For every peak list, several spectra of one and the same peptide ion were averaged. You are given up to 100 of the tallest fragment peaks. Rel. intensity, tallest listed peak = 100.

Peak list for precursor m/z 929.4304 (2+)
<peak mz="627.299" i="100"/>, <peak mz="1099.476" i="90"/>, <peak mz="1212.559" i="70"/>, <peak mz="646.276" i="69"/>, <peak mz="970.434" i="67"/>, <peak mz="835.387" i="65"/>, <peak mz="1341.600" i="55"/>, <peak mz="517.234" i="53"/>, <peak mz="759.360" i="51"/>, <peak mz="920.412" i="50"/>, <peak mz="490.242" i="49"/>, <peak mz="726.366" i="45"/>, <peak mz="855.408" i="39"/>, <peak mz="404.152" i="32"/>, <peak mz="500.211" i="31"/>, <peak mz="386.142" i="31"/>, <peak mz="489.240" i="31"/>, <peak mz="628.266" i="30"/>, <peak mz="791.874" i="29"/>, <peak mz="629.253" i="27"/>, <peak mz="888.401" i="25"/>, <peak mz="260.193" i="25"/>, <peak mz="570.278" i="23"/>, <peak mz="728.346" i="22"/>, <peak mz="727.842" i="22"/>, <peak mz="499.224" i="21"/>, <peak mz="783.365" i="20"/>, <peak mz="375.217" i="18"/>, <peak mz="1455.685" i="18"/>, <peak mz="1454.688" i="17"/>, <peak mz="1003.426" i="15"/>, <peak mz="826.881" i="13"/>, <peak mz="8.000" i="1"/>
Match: GMSQLELEDEVHDDLK, probability 99%
Modified residues: none
Chemical formula: C77H124N20O31S
Calculated mass: 1856.8462 Da
Bond coverage: 13 of 15
Order not shown by the fragments: G1-M2, L15-K16
Fragment matches: 260.193 = y2, 375.217 = y3, 386.142 = b4-18, 404.152 = b4, 489.240 = a5, 490.242 = y4, 499.224 = b5-18, 500.211 = b5-17, 517.234 = b5, 627.299 = y5, 628.266 = b6-18, 629.253 = b6-17, 646.276 = b6, 726.366 = y6, 727.842 = y12(2+), 728.346 = y12(2+) 13C, 759.360 = b7, 783.365 = y13-17(2+), 791.874 = y13(2+), 826.881 = y14-17(2+), 835.387 = y14(2+), 855.408 = y7, 888.401 = b8, 920.412 = parent-18(2+), 970.434 = y8, 1003.426 = b9, 1099.476 = y9, 1212.559 = y10, 1341.600 = y11, 1454.688 = y12, 1455.685 = y12 13C

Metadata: Organism of origin: Zea mays. Fragmentation: CID.